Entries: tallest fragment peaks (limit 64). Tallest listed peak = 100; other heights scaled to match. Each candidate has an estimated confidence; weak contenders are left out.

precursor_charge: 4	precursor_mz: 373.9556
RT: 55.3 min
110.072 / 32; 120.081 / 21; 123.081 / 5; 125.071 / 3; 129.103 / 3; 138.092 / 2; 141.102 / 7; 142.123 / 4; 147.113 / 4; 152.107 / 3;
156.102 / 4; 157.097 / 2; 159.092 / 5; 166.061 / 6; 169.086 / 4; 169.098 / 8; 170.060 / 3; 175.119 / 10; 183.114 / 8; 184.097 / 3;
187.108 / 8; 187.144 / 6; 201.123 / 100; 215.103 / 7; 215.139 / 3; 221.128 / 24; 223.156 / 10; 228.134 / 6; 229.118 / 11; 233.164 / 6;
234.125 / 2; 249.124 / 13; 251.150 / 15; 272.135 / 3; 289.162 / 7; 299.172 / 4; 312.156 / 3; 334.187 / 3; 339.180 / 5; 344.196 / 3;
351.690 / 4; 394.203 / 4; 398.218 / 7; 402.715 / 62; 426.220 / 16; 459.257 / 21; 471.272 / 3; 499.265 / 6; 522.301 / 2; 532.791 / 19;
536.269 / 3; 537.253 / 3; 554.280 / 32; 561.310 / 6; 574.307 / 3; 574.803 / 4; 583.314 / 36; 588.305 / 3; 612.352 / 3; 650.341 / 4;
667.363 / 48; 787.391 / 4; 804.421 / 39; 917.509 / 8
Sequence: VN[+0.9840]LTFIHLQHNR 0.99
Mods: deamidation on N2
Elemental formula: C67H105N21O18
From protein: Lumican (LUM, P51884)
Protein positions: 159-170
Species: Homo sapiens
Measured neutral mass: 1491.793 Da
Order not shown by the fragments: V1-N2
Explained peaks:
110.072 / 32 (imm. H); 120.081 / 21 (imm. F); 123.081 / 5 (none); 125.071 / 3 (none); 129.103 / 3 (none); 138.092 / 2 (none); 141.102 / 7 (none); 142.123 / 4 (none); 147.113 / 4 (none); 152.107 / 3 (none);
156.102 / 4 (none); 157.097 / 2 (none); 159.092 / 5 (none); 166.061 / 6 (none); 169.086 / 4 (none); 169.098 / 8 (none); 170.060 / 3 (none); 175.119 / 10 (y1); 183.114 / 8 (none); 184.097 / 3 (none);
187.108 / 8 (a2); 187.144 / 6 (int. LT-CO); 201.123 / 100 (int. N[+0.9840]L-CO); 215.103 / 7 (b2); 215.139 / 3 (int. LT); 221.128 / 24 (int. TF-CO); 223.156 / 10 (int. IH-CO); 228.134 / 6 (none); 229.118 / 11 (int. N[+0.9840]L); 233.164 / 6 (none);
234.125 / 2 (none); 249.124 / 13 (int. TF); 251.150 / 15 (int. IH); 272.135 / 3 (y2-NH3); 289.162 / 7 (y2); 299.172 / 4 (none); 312.156 / 3 (none); 334.187 / 3 (y5^2); 339.180 / 5 (none); 344.196 / 3 (none);
351.690 / 4 (none); 394.203 / 4 (y6-NH3^2); 398.218 / 7 (int. FIH); 402.715 / 62 (y6^2); 426.220 / 16 (y3); 459.257 / 21 (y7^2); 471.272 / 3 (none); 499.265 / 6 (int. TFIH); 522.301 / 2 (none); 532.791 / 19 (y8^2);
536.269 / 3 (y4-H2O); 537.253 / 3 (y4-NH3); 554.280 / 32 (y4); 561.310 / 6 (none); 574.307 / 3 (y9-H2O^2); 574.803 / 4 (y9-NH3^2); 583.314 / 36 (y9^2); 588.305 / 3 (none); 612.352 / 3 (none); 650.341 / 4 (y5-NH3);
667.363 / 48 (y5); 787.391 / 4 (y6-NH3); 804.421 / 39 (y6); 917.509 / 8 (y7)

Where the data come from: The sample comes from Homo sapiens. The sample: material: lung tissue; clinical group: adjacent non-malignant lung tissue; method: nanoLC-MS/MS, Q Exactive Plus, data-dependent, label-free. Spectra were acquired by HCD fragmentation.